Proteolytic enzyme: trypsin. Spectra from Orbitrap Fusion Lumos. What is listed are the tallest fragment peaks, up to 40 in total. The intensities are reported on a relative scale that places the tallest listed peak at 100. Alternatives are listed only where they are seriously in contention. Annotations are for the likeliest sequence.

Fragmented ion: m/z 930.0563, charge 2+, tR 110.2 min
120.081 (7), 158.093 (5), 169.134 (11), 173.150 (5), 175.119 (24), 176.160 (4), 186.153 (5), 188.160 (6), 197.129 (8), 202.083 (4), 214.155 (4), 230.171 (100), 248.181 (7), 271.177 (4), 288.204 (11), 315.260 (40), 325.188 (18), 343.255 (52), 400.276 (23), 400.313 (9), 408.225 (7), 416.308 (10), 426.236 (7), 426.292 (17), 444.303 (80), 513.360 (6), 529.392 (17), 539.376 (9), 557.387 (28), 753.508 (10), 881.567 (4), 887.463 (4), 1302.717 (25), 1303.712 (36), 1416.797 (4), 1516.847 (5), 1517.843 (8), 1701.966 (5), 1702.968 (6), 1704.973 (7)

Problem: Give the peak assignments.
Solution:
ion	m/z
imm F	120.081
y_1-NH3	158.093
internal PV-CO	169.134
y_1	175.119
internal PV	197.129
internal SN	202.083
intact tag	230.171
y_2-NH3	271.177
y_2	288.204
a_1	315.260
internal PVQ	325.188
b_1	343.255
a_2	416.308
internal PVQT	426.236
b_2-H2O	426.292
b_2	444.303
a_3	529.392
b_3-H2O	539.376
b_3	557.387
b_5	753.508
b_6	881.567
y_11	1302.717
y_11 M+1	1303.712
y_13	1516.847
y_13 M+1	1517.843

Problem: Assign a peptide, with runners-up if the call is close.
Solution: (+229.16)-ITIPVQTFSNLQIR (firm, 99%)

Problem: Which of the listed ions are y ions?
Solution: y1, y2, y11 and y13.

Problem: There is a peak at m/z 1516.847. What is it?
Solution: m/z 1516.847 is assigned as y_13, that is, the last 13 residues (TIPVQTFSNLQIR), charge 1+.